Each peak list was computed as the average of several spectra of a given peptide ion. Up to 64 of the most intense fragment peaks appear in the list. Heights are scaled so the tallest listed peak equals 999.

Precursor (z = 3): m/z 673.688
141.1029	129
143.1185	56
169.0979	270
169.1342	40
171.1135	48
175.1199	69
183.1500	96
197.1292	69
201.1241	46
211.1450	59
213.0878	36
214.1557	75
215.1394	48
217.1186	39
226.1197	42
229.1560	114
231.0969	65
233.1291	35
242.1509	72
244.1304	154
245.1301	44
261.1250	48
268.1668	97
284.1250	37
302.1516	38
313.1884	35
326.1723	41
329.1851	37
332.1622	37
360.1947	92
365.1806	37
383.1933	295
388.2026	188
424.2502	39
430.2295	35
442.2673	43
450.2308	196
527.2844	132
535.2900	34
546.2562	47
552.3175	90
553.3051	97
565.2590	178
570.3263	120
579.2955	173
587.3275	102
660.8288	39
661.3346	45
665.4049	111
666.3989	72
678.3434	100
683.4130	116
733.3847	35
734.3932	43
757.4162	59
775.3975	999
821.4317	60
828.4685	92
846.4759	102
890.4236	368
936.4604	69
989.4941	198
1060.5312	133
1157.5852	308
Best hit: QIITVSVNDLDSFGQGVAR
Match confidence: 90%
Runners-up: -
Elemental formula: C87H143N25O30 | Bond coverage: 6 of 18 | Taxon: Escherichia coli | Residues whose order the peaks leave open: Q1-I2, I3-L10, G14-A18
Annotation:
| m/z | ion |
|---|---|
| 587.3275 | y6 |
| 214.1557 | a2 |
| 242.1509 | b2 |
| 936.4604 | y9 |
| 175.1199 | y1 |
| 821.4317 | y8 |
| 734.3932 | y7 |

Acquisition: This sample is of Escherichia coli origin. Fragmentation was carried out by HCD.